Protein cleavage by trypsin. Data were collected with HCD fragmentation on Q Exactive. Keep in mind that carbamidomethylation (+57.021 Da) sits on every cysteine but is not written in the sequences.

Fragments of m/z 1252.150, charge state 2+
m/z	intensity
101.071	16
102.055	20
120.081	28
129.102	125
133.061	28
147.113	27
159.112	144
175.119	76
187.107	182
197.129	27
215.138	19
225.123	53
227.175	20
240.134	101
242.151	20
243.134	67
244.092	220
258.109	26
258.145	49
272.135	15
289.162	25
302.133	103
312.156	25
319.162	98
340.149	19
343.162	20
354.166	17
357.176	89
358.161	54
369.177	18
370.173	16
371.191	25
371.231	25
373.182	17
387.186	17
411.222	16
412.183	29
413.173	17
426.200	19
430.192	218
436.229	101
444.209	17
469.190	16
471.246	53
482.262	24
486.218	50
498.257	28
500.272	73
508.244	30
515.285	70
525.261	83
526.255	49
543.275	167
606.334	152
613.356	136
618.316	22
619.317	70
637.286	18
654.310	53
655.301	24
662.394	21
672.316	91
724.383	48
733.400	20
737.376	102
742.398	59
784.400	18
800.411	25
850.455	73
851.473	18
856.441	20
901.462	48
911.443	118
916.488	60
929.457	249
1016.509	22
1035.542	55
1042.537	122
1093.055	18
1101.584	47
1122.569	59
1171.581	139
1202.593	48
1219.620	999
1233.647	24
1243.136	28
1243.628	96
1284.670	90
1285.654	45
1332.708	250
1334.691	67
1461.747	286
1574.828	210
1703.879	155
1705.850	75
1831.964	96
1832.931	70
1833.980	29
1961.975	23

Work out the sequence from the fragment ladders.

Converting the precursor at m/z 1252.150 (2+) to neutral mass gives 2502.285 Da.

Reading the y ions from the C-terminus, with water plus a proton (19.018) as the start:
y1 175.119: +156.101 = R
y2 289.162: +114.043 = N
y3 436.229: +147.067 = F
y5 606.334: +170.105 = maybe A + V, or G + L/I; order not shown
y6 737.376: +131.042 = M
y7 850.455: +113.079 = L/I
y9 1035.542: +185.087 = maybe A + N, or G + Q; order not shown
y10 1122.569: +87.027 = S
y11 1219.620: +97.051 = P
y12 1332.708: +113.088 = L/I
y13 1461.747: +129.039 = E
y14 1574.828: +113.081 = L/I
y15 1703.879: +129.051 = E
y16 1831.964: +128.085 = K
Delta mass, final y ion to intact peptide (MH+): 671.33 = a gap, not read here

Here is the b series, read from the N-terminus and starting from a proton (1.007):
b2 187.107: +186.100 = maybe S + V; order not shown
b3 302.133: +115.026 = D
b4 430.192: +128.059 = Q
b5 543.275: +113.083 = L/I
b6 672.316: +129.041 = E
b7 800.411: +128.095 = K
b8 929.457: +129.046 = E
b9 1042.537: +113.080 = L/I
b10 1171.581: +129.044 = E
b11 1284.670: +113.089 = L/I

Together the steps give <186.100>DQLEKELELPS<185.087>LM<170.105>FNR, with each open stretch written as its mass. L is written for L/I.

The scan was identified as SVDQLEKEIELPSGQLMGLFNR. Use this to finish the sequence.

- SV: calculated 186.100, observed 186.100
- GQ: calculated 185.080, observed 185.087
- GL: calculated 170.106, observed 170.105
Whole peptide: calculated 2502.279 Da, measured 2502.285.

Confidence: 99%
Ions assigned: 1219.620 y11; 1461.747 y13; 1332.708 y12; 929.457 b8; 244.092 internal DQ; 430.192 b4; 1574.828 y14; 187.107 b2; 543.275 b5; 1703.879 y15; 606.334 y5; 159.112 a2; 1171.581 b10; 1042.537 b9; 911.443 b8-H2O; 302.133 b3; 737.376 y6; 240.134 internal EK-H2O; 436.229 y3; 1831.964 y16; 1243.628 parent-NH3++; 672.316 b6; 1284.670 b11; 357.176 internal DQL; 525.261 b5-H2O; 175.119 y1; 500.272 internal LEKE; 850.455 y7; 243.134 internal LE; 916.488 y16++; 1122.569 y10; 1035.542 y9; 654.310 b6-H2O; 225.123 internal LE-H2O; 486.218 internal DQLE; 526.255 b5-NH3; 258.145 internal EK; 1202.593 y11-NH3; 901.462 a8; 1101.584 y19++; 412.183 b4-H2O; 1243.136 parent-H2O++; 120.081 imm(F); 289.162 y2; 371.191 internal QLE; 800.411 b7; 343.162 internal VDQ; 242.151 internal QL; 102.055 imm(E); 215.138 internal LE-CO; 369.177 internal EKE-H2O; 1093.055 y19-NH3++; 387.186 internal EKE; 370.173 internal PSGQ; 101.071 imm(Q); 272.135 y2-NH3